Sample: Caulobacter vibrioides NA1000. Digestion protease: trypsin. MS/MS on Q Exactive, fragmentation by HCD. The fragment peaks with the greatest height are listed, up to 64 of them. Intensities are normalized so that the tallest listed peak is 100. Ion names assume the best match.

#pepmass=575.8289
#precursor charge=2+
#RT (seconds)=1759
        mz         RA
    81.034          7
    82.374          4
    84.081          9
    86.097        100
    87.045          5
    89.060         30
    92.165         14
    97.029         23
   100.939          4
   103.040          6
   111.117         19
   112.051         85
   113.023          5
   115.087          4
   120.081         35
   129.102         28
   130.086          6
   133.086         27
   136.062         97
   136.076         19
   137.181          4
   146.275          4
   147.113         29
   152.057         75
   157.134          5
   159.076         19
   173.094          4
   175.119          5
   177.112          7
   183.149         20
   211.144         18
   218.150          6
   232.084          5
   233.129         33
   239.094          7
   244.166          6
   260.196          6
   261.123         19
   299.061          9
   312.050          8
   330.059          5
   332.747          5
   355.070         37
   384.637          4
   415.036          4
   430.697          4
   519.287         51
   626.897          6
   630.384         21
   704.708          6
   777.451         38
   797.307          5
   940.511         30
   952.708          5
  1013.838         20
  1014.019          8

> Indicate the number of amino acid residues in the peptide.
Residue count: 10.

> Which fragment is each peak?
147.11 (y(1)), 260.20 (y(2)), 630.38 (y(6)), 777.45 (y(7)), 940.51 (y(8)), 519.29 (y(9)^2), 211.14 (b(2)), 129.10 (y(1)-H2O), 130.09 (y(1)-NH3), 183.15 (a(2)), 84.08 (imm(K-NH3)), 86.10 (imm(L/I)), 120.08 (imm(F)), 136.08 (imm(Y))

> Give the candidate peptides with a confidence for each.
LPYFGELALK
Confidence: 0.99

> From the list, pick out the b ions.
b2.